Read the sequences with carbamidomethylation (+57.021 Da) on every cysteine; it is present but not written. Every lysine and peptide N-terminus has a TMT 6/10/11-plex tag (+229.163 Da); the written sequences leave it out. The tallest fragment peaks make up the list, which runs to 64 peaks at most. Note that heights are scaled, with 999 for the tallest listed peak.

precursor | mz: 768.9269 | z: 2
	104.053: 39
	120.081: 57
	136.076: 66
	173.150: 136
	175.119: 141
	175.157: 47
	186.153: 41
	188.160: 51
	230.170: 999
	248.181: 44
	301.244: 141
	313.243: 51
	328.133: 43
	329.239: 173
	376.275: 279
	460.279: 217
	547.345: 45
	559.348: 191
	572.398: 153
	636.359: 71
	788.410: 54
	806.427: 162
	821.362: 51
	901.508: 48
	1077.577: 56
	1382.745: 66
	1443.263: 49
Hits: {"VMVLNDMEK": "firm, 99%"}
Error: -4.2 ppm; Share of listed intensity explained: 64%; Source protein: Glycogen debranching enzyme isoform X2 (agla, A0AC58H2E3); Measured neutral mass: 1535.839 Da; Order not fixed by the main ion series: L4-D6, M7-E8
Peak labels: 104.053 imm M; 230.170 intact tag; 301.244 a1; 329.239 b1; 376.275 y1; 460.279 b2; 559.348 b3; 636.359 y3; 901.508 b6; 1077.577 y7

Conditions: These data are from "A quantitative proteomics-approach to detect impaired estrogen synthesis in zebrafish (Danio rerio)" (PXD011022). Source species: Danio rerio. Zebrafish were exposed for 21 days to the aromatase inhibitor fadrozole at 0, 0.1, 1 and 10 µg/L in a fish short-term reproduction assay to link aromatase inhibition with reproductive effects. Liver and gonad proteomes of each sex were quantified by TMT-6plex, with the dose groups and replicates pooled into one multiplexed run per tissue. Sample details: material: testis; time: 21 days exposure. The peptides come from proteins digested with trypsin. Data were collected on Q Exactive.